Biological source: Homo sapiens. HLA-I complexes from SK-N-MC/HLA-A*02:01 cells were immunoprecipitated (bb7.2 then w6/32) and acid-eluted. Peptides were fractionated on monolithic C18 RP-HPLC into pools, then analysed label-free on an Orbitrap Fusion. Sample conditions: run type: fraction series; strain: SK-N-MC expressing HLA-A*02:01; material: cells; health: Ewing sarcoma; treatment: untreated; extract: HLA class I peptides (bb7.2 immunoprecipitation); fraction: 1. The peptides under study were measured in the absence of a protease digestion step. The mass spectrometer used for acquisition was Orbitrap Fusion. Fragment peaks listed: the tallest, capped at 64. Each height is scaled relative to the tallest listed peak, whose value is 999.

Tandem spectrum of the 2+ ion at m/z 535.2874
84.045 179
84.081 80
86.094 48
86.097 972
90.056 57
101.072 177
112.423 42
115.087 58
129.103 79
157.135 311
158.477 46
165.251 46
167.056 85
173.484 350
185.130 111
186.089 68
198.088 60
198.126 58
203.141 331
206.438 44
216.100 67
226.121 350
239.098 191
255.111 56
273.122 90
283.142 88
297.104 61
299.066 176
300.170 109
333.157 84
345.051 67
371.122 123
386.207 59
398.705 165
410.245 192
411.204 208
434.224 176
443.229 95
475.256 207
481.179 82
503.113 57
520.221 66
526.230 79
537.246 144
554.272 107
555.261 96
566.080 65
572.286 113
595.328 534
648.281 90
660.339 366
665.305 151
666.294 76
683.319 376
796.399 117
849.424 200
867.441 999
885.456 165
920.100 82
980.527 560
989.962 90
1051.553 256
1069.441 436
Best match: ALPQGQGSQLA
Reliability: 0.99
Competing matches: n/a
Modifications: none
Precursor mass error: +3.6 ppm
Bonds covered: 5 of 10
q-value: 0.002
From protein: 182 kDa tankyrase-1-binding protein (TNKS1BP1, Q9C0C2)
Precursor neutral mass: 1068.560 Da
Peak annotations:
ion	m/z
Imm-Q-NH3	84.045
Imm-L/I	86.097
y1	90.056
Imm-Q	101.072
a2	157.135
b2	185.130
internal-QG	186.089
internal-SQ-H2O	198.088
internal-PQ-CO	198.126
y2	203.141
internal-SQ	216.100
internal-PQ	226.121
internal-QGS-H2O	255.111
internal-QGS	273.122
internal-PQG	283.142
internal-GSQL	386.207
b4	410.245
internal-PQGQ	411.204
y5	475.256
internal-PQGQGS	555.261
b6	595.328
y7	660.339
b9-H2O	849.424
b9	867.441
y9	885.456
b10	980.527